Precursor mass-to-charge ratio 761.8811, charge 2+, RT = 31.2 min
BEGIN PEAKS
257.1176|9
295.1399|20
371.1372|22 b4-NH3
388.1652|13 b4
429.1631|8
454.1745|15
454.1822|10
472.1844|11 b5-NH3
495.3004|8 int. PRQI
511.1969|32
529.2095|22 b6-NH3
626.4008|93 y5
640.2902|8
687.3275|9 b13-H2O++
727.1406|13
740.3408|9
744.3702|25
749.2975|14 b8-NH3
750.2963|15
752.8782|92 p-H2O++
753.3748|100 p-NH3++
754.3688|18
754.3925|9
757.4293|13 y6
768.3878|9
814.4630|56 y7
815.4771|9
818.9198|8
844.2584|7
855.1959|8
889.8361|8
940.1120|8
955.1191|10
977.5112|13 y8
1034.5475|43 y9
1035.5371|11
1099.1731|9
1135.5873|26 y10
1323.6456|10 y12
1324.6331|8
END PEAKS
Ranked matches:
1. QAGMTGYGMPRQIL (prob. 0.99)
PTMs: none
Monoisotopic mass: 1521.7432 Da
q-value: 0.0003
Taxon: Mus musculus

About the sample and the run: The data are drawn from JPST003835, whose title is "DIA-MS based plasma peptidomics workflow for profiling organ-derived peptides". The biological material was derived from Mus musculus. Sample conditions: material: kidney; extract: endogenous peptide extract. No protease was used to prepare these peptides. The instrument used was timsTOF HT.